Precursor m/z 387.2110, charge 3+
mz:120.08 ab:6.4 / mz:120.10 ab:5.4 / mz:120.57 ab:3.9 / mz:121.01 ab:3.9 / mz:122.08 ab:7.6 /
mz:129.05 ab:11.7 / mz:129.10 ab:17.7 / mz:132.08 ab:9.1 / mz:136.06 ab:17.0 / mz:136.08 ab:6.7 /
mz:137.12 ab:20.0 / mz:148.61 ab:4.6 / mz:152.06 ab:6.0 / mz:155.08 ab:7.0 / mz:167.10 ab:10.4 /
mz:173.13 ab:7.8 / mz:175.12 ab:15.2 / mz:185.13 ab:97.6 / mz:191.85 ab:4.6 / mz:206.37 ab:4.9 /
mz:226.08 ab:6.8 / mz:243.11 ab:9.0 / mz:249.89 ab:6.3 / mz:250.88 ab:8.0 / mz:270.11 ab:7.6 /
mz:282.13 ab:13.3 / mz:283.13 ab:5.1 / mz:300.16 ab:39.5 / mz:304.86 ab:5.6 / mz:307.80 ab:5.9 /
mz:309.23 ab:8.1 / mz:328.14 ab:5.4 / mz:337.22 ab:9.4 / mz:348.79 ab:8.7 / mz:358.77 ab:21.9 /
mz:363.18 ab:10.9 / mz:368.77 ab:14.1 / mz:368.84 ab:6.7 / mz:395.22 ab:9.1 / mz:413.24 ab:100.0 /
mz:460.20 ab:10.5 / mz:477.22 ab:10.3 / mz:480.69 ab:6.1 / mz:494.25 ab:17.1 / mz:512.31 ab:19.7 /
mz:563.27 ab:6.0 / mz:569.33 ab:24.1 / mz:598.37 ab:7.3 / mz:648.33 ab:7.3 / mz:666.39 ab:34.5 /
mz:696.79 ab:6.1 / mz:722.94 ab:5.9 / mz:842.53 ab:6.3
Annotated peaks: {"y1": 185.13, "y2": 300.16, "y3": 413.24, "y4": 512.31, "y5": 569.33, "y6": 666.39, "b2": 243.11, "b4": 494.25, "y2-NH3": 283.13, "b2-NH3": 226.08, "b4-NH3": 477.22, "int. PG": 155.08, "int. DPG": 270.11}
Match: NQK[Label:13C(6)15N(2)]DPGVLDR[Label:13C(6)15N(4)]
Certainty: 99%
Mods: a heavy SILAC label on K3 and a heavy SILAC label on R10; Precursor error: -0.0 ppm; Intensity explained: 52%

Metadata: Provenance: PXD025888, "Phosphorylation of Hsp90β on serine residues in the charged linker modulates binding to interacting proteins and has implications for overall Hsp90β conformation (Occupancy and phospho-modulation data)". The sample is from Homo sapiens. Instrument used: Orbitrap Fusion.